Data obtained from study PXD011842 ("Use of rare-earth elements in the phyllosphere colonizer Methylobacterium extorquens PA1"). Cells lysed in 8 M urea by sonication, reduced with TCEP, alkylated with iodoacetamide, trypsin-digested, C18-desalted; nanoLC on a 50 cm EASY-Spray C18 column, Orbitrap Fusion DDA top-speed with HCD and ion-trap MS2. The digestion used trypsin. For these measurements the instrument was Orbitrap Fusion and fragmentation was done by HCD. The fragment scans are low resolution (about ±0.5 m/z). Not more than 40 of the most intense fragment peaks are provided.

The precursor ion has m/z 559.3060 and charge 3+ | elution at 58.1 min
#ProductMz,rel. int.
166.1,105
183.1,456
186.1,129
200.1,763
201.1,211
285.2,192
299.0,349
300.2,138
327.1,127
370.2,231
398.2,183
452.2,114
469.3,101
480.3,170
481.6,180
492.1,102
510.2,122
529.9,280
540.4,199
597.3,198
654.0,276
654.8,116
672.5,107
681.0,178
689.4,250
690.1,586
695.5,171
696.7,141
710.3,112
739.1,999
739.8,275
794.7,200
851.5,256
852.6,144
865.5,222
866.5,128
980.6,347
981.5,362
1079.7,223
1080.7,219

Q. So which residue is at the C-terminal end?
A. K = lysine.

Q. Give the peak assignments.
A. 480.3 is y4 | 695.5 is y6 +SK | 851.5 is y8 +GV | 980.6 is y9 +E | 1079.7 is y10 +V | 540.4 is y10^2 | 654.0 is y12^2 +NL | 689.4 is y13^2 +A | 739.1 is y14^2 +V | 200.1 is b2 +AQ | 370.2 is b4 +VA | 597.3 is b6 +NL | 981.5 is b10 | 183.1 is b2-17 | 865.5 is b9-17 | 299.0 is b3 or b6^2 | 852.6 is y8 M+1 | 866.5 is b9-17 M+1

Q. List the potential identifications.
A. AQVANLVEGVSKGFEK
ID confidence: 0.99
Not ruled out: none in contention

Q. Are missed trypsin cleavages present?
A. After K12; 1 in total.

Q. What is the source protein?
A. Large ribosomal subunit protein uL6 (rplF, A9W4S5), residues 70 to 85.